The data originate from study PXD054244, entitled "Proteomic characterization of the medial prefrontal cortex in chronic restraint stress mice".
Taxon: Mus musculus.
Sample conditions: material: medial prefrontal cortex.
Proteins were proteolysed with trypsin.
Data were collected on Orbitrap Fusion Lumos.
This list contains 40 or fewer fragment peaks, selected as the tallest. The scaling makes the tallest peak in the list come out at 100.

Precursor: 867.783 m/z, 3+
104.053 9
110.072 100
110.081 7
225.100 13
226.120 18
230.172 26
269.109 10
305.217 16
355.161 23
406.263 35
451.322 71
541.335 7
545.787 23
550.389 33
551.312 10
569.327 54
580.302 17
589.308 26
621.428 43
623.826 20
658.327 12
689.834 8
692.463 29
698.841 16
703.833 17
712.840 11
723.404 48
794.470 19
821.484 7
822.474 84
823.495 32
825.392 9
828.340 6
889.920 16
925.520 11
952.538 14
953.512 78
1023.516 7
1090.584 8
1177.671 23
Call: [TMTpro]-TYPGVMHSSC[Carbamidomethyl]PQEMAAVK[TMTpro] [99%]
Chemical formula: C100[13C]14H183N25[15N]4O33S3; Theoretical neutral mass: 2600.3046 Da; Share of listed intensity explained: 89%; Backbone bonds with an ion: 14 of 17; Organism: Mus musculus; Precursor neutral mass: 2600.327 Da; Order not shown by the fragments: P3-G4, S9-C10, P11-Q12
Fragment assignments: 104.053 imm(M); 110.072 imm(H); 225.100 internal HS; 226.120 internal PQ; 269.109 internal MH; 305.217 cleaved tag; 355.161 internal PQE; 406.263 b1; 451.322 y1; 541.335 a2; 545.787 b7^2; 550.389 y2; 551.312 b2-18; 569.327 b2; 580.302 b8-18^2; 589.308 b8^2; 621.428 y3; 623.826 b9-18^2; 692.463 y4; 703.833 b10-18^2; 712.840 b10^2; 723.404 b4; 822.474 b5; 823.495 y5; 825.392 b12^2; 889.920 b13^2; 925.520 a6; 952.538 y6; 953.512 b6; 1090.584 b7; 1177.671 y8